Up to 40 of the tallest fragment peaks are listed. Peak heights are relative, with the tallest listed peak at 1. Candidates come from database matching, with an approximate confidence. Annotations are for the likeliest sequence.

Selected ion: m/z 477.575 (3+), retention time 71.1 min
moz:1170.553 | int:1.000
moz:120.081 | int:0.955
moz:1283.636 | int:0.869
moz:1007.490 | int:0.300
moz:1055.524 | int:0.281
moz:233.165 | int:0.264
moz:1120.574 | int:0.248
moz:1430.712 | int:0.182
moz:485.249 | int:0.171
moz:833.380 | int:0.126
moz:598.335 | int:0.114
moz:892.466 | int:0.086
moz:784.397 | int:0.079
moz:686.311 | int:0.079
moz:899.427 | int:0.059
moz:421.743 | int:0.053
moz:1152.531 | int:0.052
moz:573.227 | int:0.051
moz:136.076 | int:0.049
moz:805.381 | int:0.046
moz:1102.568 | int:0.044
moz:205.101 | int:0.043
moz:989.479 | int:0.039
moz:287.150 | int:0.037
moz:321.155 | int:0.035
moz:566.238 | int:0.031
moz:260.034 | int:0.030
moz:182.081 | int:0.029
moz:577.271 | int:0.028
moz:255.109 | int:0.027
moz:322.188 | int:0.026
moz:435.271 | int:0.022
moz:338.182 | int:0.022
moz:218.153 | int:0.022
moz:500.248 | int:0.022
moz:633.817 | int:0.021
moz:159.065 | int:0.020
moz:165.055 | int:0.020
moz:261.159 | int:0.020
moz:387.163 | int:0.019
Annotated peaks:
m/z 182.081: y1 +Y
m/z 338.182: y2 +R
m/z 485.249: y3 +F
m/z 598.335: y4 +I
m/z 784.397: y6 +GE
m/z 899.427: y7 +D
m/z 1055.524: y8 +R
m/z 1170.553: y9 +D
m/z 1283.636: y10 +I
m/z 261.159: b2 +FI
m/z 833.380: b7
m/z 321.155: y2-NH3
m/z 577.271: y9-NH3^2
m/z 233.165: a2
m/z 805.381: a7
m/z 1430.712: precursor
m/z 387.163: int(DRD)
m/z 500.248: int(IDRD)
m/z 120.081: F immonium
m/z 136.076: Y immonium
Proposed sequence: FIDRDGEIFRY (prob. 0.99)
Monoisotopic mass: 1429.6990 Da; Share of listed intensity explained: 78%; Backbone bonds with an ion: 9 of 10; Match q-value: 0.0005; Protein: BTB/POZ domain-containing protein KCTD15 (KCTD15, Q96SI1); Residues: 102-112; Protein's organism: Homo sapiens

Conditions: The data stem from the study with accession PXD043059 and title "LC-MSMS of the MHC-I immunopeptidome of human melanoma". The origin of the sample is Homo sapiens. Sample conditions: extract: MHC class I immunoprecipitated peptides. Digestion protocol: none (no protease). The mass spectrometer was orbitrap.